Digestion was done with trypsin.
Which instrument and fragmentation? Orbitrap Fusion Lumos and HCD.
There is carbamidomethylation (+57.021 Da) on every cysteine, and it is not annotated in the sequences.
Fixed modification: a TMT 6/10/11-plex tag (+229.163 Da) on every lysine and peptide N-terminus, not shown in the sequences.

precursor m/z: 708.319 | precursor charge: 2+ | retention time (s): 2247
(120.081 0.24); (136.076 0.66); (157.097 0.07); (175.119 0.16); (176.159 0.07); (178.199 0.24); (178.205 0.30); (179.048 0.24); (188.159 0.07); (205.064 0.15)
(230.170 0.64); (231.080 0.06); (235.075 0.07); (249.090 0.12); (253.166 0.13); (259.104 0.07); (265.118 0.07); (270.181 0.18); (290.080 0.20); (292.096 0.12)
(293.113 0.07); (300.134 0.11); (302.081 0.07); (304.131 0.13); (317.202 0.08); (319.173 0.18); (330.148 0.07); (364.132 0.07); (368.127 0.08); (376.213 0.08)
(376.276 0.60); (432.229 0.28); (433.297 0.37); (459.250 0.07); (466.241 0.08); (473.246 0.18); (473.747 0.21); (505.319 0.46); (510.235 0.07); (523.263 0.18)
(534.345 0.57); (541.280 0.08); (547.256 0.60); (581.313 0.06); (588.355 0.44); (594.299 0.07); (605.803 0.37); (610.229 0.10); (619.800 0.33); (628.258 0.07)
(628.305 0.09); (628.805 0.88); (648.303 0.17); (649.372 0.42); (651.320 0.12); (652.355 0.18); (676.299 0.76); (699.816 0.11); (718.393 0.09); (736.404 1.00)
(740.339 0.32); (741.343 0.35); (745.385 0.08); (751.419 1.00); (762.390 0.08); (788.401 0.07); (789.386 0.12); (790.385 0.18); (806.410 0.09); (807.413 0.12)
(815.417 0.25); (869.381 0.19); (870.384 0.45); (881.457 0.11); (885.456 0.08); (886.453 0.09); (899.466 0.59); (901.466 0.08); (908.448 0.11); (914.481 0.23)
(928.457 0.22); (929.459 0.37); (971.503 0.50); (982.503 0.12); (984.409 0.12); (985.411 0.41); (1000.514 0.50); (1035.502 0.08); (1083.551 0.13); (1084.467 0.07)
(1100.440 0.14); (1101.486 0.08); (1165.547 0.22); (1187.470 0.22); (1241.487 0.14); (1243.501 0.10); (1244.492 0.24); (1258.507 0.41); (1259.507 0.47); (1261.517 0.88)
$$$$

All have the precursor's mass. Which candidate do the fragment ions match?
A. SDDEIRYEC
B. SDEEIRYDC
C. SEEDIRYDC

Candidate A: SDDEIRYEC.

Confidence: 99%
Marked peaks: b4 (676.299), imm Y (136.076), whole tag (230.170), b3 (547.256), y5 (740.339), b2 (432.229), y1 (179.048), b6-NH3 (928.457), y2-H2O (290.080), y6 (869.381), b6++ (473.246), a4 (648.303), b5 (789.386), y7 (984.409), y4-NH3 (610.229), b1 (317.202)